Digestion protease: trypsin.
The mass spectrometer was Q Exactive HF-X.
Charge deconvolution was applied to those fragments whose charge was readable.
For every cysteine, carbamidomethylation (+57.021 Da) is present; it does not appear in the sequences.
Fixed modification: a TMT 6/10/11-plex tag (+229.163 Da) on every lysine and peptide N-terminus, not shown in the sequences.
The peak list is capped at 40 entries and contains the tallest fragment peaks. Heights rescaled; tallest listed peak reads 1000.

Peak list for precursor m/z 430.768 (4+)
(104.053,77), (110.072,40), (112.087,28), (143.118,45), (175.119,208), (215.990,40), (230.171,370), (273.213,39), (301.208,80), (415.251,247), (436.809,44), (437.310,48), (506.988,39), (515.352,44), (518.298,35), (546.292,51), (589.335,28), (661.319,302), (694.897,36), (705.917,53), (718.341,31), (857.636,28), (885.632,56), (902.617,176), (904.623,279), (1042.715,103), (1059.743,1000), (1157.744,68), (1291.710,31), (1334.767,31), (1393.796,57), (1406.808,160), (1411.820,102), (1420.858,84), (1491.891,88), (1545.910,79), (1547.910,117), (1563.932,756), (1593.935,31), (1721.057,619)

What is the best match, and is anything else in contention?
ANMDGLKKR (0.99)

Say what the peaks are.
1059.743 is y5+, 230.171 is tag ion, 661.319 is b4+, 415.251 is b2+, 175.119 is y1+, 1042.715 is y5-NH3+, 301.208 is b1+, 104.053 is Imm-M, 1157.744 is y6-NH3+, 885.632 is int(GLKK), 546.292 is b3+, 437.310 is y3-NH3++ iso1, 436.809 is y3-NH3++, 515.352 is y2-NH3+, 273.213 is a1+, 518.298 is a3+, 718.341 is b5+, 112.087 is Imm-R-NH3

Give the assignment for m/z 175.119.
Peak m/z 175.119 -> y1+: the last residue (R), charge 1+.

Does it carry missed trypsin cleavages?
Yes: after K7 and K8 (2 in all).